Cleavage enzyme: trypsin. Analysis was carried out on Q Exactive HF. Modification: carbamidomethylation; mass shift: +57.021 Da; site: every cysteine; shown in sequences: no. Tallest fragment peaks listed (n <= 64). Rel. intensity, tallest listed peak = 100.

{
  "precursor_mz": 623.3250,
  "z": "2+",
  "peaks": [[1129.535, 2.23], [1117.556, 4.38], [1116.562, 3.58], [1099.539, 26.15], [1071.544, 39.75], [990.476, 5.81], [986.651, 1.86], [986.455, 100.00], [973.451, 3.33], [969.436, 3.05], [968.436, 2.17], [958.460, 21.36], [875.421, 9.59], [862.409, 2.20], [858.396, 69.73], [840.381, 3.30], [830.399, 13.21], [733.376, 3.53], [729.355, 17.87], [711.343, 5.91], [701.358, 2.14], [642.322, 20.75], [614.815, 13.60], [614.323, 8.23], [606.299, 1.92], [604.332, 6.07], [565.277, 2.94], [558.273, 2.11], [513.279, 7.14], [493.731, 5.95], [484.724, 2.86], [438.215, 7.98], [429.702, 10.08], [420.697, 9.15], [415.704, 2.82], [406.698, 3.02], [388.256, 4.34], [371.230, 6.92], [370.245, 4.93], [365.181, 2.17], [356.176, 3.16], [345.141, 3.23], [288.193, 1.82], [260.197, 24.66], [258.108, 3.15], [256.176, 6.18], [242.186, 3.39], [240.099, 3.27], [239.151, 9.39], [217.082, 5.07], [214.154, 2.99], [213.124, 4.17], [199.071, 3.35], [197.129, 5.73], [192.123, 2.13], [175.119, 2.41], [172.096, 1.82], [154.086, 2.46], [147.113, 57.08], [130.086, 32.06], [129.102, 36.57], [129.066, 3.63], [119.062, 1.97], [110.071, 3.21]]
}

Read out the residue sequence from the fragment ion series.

The neutral mass of the precursor (m/z 623.3250, 2+) is 1244.635 Da.

y ions in order from the C-terminus, measured from water plus a proton (19.018):
y1 147.113: +128.095 = K
y2 260.197: +113.084 = L/I
y3 388.256: +128.059 = Q
y5 604.332: +216.076 = a mass that would fit D + T, or E + S
y6 733.376: +129.044 = E
y7 862.409: +129.033 = E
y8 990.476: +128.067 = Q
Last y -> MH+ (whole peptide): 255.17 = a mass that would fit R + V

From the N-terminus, the b series, with one proton (1.007) as its origin:
b2 256.176: +255.169 = a mass that would fit R + V
b4 513.279: +257.103 = a mass that would fit A + W, or C(+57.02) + P, or E + Q
b5 642.322: +129.043 = E
b6 729.355: +87.033 = S
b7 858.396: +129.041 = E
b8 986.455: +128.059 = Q
b9 1099.539: +113.084 = L/I
Taking water and the last b ion from MH+ leaves 128.09 = K

That gives {255.169}QEESEQLK; these steps do not settle the rest. Read L as L or I.

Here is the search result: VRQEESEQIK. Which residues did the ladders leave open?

255.169 Da is VR, whose residues add up to 255.170.
Total: 1244.636 Da calculated, 1244.635 Da from the precursor.

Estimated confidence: very strong, 99%
Peak annotations:
129.10,y1-H2O
130.09,y1-NH3
147.11,y1
199.07,int. ES-H2O
217.08,int. ES
239.15,b2-NH3
240.10,int. QE-H2O
242.19,y2-H2O
256.18,b2
258.11,int. QE
260.20,y2
345.14,int. SEQ
356.18,b6-H2O²⁺
365.18,b6²⁺
370.25,y3-H2O
371.23,y3-NH3
388.26,y3
420.70,b7-H2O²⁺
429.70,b7²⁺
484.72,b8-H2O²⁺
493.73,b8²⁺
513.28,b4
565.28,y9-NH3²⁺
604.33,y5
614.32,p-H2O²⁺
614.82,p-NH3²⁺
642.32,b5
701.36,a6
711.34,b6-H2O
729.36,b6
733.38,y6
830.40,a7
840.38,b7-H2O
858.40,b7
862.41,y7
958.46,a8
968.44,b8-H2O
969.44,b8-NH3
973.45,y8-NH3
986.46,b8
990.48,y8
1071.54,a9
1099.54,b9